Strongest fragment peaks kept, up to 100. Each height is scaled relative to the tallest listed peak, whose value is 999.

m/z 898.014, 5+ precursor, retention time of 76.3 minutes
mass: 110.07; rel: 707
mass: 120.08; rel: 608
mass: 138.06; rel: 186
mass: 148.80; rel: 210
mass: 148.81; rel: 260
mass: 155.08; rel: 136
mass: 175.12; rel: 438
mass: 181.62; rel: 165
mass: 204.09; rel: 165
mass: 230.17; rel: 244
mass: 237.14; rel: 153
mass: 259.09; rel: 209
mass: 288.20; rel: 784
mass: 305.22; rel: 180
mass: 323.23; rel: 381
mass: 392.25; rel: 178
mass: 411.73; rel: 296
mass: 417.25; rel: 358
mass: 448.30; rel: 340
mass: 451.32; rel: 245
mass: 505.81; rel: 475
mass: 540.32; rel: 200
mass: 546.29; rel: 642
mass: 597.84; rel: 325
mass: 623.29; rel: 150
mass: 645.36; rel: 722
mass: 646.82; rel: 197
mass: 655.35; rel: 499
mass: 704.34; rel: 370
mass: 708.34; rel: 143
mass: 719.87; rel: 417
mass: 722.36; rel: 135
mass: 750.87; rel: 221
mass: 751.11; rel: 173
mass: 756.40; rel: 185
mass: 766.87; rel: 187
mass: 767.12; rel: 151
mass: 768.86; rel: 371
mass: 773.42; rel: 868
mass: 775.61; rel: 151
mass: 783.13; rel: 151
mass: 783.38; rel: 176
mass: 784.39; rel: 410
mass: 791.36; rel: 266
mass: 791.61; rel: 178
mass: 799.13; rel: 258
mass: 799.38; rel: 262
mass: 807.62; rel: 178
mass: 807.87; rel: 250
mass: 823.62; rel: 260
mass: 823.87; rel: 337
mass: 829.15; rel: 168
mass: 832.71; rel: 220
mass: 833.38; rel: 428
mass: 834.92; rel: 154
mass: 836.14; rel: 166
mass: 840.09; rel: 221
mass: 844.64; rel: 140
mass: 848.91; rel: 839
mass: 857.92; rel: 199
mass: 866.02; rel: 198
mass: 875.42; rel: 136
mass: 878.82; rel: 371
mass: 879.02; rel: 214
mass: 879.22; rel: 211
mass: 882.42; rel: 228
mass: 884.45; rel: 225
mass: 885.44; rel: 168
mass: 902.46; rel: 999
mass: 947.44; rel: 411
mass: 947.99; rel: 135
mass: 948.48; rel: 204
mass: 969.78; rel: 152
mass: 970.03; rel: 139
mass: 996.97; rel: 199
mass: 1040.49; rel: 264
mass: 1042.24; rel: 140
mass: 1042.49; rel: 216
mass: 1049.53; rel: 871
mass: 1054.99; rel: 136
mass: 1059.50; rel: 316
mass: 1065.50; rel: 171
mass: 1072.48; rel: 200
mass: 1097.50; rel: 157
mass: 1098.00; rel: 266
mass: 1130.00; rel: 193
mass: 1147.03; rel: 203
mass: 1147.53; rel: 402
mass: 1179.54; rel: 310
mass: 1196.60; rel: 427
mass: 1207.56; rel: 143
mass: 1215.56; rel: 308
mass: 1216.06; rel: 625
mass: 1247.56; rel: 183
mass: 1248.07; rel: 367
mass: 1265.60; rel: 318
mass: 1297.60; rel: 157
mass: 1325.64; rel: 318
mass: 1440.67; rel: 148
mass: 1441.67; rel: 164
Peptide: (tmtpro)-SAK(tmtpro)DS(ph)DDEEEVVHVDRDHFM(ox)DEFFEQVEEIR (confident)
Formula: C177[13C]14H288N45[15N]4O71PS | Matched intensity: 58% | Residues the ladder does not order: A2-K3, S5-D6, E10-V11, V14-M20
What each peak is:
mz,ion
175.12,y1
288.20,y2
417.25,y3
546.29,y4
645.36,y5
773.42,y6
902.46,y7
1049.53,y8
1196.60,y9
1325.64,y10
1440.67,y11
1247.56,y19 2+
392.25,b1
448.30,b3 2+
505.81,b4 2+
646.82,b6 2+
704.34,b7 2+
768.86,b8 2+
833.38,b9 2+
947.44,b11 2+
996.97,b12 2+
1065.50,b13 2+
1097.50,b22 3+
756.40,y6-NH3
884.45,y7-H2O
885.44,y7-NH3
1215.56,y19-CH4SO 2+
540.32,b5-H3PO4 2+
597.84,b6-H3PO4 2+
655.35,b7-H3PO4 2+
719.87,b8-H3PO4 2+
784.39,b9-H3PO4 2+
848.91,b10-H3PO4 2+
947.99,b12-H3PO4 2+
1441.67,b19-NH3 2+
237.14,internal VH
259.09,internal EE
110.07,imm(H)
120.08,imm(F)
305.22,intact tag
948.48,b12-H3PO4 2+ iso1
1216.06,y19-CH4SO 2+ iso1
1248.07,y19 2+ iso1

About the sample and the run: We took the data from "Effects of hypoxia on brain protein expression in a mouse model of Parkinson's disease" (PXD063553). The sample was sourced from Mus musculus. Substantia nigra lysed in urea/SDS EPPS buffer, reduced, alkylated, SP3 cleanup, Lys-C/trypsin digestion, TMTpro labelling and pooling; Fe-NTA phosphopeptide enrichment, flow-through for total proteome with basic reversed-phase fractionation; Orbitrap Fusion Lumos/Eclipse LC-MS/MS. Protein digestion was performed with trypsin. Method used for fragmentation: HCD.